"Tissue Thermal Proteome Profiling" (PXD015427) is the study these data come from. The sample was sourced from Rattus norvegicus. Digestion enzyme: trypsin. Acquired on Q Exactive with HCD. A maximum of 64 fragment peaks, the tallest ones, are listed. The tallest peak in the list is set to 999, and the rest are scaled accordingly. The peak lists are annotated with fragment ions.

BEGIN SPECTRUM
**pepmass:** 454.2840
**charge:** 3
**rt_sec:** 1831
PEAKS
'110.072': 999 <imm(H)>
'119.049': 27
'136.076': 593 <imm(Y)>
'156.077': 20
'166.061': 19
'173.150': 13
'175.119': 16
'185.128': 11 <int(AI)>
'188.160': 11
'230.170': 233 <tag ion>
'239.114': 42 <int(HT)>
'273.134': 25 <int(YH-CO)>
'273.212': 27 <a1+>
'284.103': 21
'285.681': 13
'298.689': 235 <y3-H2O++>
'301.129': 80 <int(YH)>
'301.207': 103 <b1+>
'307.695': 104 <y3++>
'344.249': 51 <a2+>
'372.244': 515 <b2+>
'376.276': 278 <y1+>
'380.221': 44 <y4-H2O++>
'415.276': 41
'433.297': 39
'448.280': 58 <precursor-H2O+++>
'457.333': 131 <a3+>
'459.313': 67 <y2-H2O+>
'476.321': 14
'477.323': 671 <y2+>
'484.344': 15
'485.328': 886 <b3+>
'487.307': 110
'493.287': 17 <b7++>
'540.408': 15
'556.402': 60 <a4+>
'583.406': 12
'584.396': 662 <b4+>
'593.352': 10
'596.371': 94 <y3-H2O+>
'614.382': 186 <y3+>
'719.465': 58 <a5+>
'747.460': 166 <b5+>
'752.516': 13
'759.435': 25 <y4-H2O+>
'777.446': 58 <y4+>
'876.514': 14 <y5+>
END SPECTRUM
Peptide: (tmt)-AAIVYHTK(tmt) (confidence 99%)
Formula: C58[13C]8H107N13[15N]2O15 | Precursor mass error: +1.6 ppm | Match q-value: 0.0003 | Protein: Nuclear FMR1 interacting protein 2 (Nufip2, D3ZC82) | Protein positions: 656-663